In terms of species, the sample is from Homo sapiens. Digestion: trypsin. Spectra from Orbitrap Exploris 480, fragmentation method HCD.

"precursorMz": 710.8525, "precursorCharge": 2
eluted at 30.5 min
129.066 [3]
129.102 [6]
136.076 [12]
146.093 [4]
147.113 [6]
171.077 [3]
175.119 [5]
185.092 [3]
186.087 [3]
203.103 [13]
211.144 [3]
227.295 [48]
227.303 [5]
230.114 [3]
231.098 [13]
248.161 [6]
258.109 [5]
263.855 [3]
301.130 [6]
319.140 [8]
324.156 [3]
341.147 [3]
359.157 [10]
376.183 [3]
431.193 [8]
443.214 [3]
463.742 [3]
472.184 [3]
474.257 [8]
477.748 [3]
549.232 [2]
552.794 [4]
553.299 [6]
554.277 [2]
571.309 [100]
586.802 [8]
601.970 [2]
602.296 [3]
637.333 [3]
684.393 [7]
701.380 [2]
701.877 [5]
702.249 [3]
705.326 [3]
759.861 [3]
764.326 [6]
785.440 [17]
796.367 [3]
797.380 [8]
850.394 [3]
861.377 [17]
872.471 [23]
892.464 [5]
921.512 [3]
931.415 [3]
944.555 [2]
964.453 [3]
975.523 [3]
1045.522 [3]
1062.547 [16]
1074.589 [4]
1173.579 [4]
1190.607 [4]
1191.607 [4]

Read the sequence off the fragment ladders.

With a charge of 2+, the precursor at m/z 710.8525 amounts to 1419.690 Da as a neutral molecule.

y series (read from the C-terminus; start 19.018, water plus a proton):
y1 147.113: +128.095 = K
y2 248.161: +101.048 = T
y4 474.257: +226.096 = a gap consistent with E + P
y5 571.309: +97.052 = P
y6 684.393: +113.084 = L/I
y7 785.440: +101.047 = T
y8 872.471: +87.031 = S
y9 1062.547: +190.076 = W(+3.99)
y10 1190.607: +128.060 = Q
Mass difference, last y ion to MH+: 230.09 = a gap consistent with E + T, or M + V

Start at 1.007 (a proton) and follow the b series from the N-terminus:
b2 231.098: +230.091 = a gap consistent with E + T, or M + V
b3 359.157: +128.059 = Q
b4 549.232: +190.075 = W(+3.99)
b ion 850.394: +301.162 = a gap, left open

Result: (230.091 Da)QW[Trp->Kynurenin]STLP(226.096 Da)TK, incomplete where a mass is shown. I and L are not distinguished.

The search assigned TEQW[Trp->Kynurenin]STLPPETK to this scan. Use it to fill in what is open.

TE weighs 230.090, for the gap of 230.091.
PE weighs 226.095, for the gap of 226.096.
Total: 1419.688 Da calculated, 1419.690 Da from the precursor.

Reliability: fairly confident
Fragment ions:
y5 571.309
y8 872.471
y7 785.440
y9 1062.547
a2 203.103
b2 231.098
b3 359.157
y10-H2O++ 586.802
internal-QW[Trp->Kynurenin] 319.140
y4 474.257
y6 684.393
y1-H2O 129.102
y5-H2O 553.299
y2 248.161
y1 147.113
internal-EQ 258.109
y10 M+1 1191.607
y10-NH3 1173.579
y10 1190.607
b3-H2O 341.147
internal-PPE 324.156
b7 850.394
internal-EQ-CO 230.114
internal-LP 211.144
y9-NH3 1045.522
b4 549.232
y5-NH3 554.277